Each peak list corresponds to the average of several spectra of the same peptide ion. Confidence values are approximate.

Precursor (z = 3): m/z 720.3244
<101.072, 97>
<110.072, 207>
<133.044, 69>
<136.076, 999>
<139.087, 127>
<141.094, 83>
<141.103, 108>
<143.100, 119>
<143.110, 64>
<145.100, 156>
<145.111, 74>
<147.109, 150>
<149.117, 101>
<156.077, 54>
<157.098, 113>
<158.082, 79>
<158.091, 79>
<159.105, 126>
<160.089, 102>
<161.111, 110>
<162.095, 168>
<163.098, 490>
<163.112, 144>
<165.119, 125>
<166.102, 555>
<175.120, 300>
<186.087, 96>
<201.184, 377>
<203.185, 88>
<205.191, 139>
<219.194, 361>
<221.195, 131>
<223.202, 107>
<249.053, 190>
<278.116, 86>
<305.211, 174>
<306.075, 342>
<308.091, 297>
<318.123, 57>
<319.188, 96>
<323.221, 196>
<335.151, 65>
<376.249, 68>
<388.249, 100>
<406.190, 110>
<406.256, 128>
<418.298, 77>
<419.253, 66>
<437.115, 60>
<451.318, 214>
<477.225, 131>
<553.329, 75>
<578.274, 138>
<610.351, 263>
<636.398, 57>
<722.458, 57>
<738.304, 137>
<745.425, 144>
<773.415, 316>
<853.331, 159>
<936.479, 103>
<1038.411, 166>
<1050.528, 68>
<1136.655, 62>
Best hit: [+304.2054]-TFGYYNAGQDC[+57.0215]TAAC[+57.0215]R
Est. probability: 99%
Could also be: none
PTMs: an iTRAQ 8-plex tag on the N-terminus, carbamidomethylation on C11 and carbamidomethylation on C15
Molecular formula: C84[13C]7H135N26[15N]O30S2
Monoisotopic mass: 2157.9515 Da
Share of listed intensity explained: 35%
Protein: Gamma-aminobutyraldehyde dehydrogenase (patD, P77674)
Residues: 270-285
Species: Escherichia coli
Interpreted peaks:
<101.072, 97> Q immonium
<110.072, 207> unknown
<133.044, 69> C(cam) immonium
<136.076, 999> Y immonium
<139.087, 127> unknown
<141.094, 83> unknown
<141.103, 108> unknown
<143.100, 119> unknown
<143.110, 64> unknown
<145.100, 156> unknown
<145.111, 74> unknown
<147.109, 150> unknown
<149.117, 101> unknown
<156.077, 54> unknown
<157.098, 113> unknown
<158.082, 79> unknown
<158.091, 79> y1-NH3
<159.105, 126> unknown
<160.089, 102> unknown
<161.111, 110> unknown
<162.095, 168> unknown
<163.098, 490> unknown
<163.112, 144> unknown
<165.119, 125> unknown
<166.102, 555> unknown
<175.120, 300> y1
<186.087, 96> unknown
<201.184, 377> unknown
<203.185, 88> unknown
<205.191, 139> unknown
<219.194, 361> unknown
<221.195, 131> unknown
<223.202, 107> unknown
<249.053, 190> unknown
<278.116, 86> unknown
<305.211, 174> cleaved tag
<306.075, 342> unknown
<308.091, 297> unknown
<318.123, 57> y2-NH3
<319.188, 96> unknown
<323.221, 196> unknown
<335.151, 65> y2
<376.249, 68> unknown
<388.249, 100> unknown
<406.190, 110> y3
<406.256, 128> unknown
<418.298, 77> unknown
<419.253, 66> unknown
<437.115, 60> unknown
<451.318, 214> unknown
<477.225, 131> y4
<553.329, 75> b2
<578.274, 138> y5
<610.351, 263> b3
<636.398, 57> unknown
<722.458, 57> unknown
<738.304, 137> y6
<745.425, 144> a4
<773.415, 316> b4
<853.331, 159> y7
<936.479, 103> b5
<1038.411, 166> y9
<1050.528, 68> b6
<1136.655, 62> unknown

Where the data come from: Source species: Escherichia coli. Fragmentation used: HCD.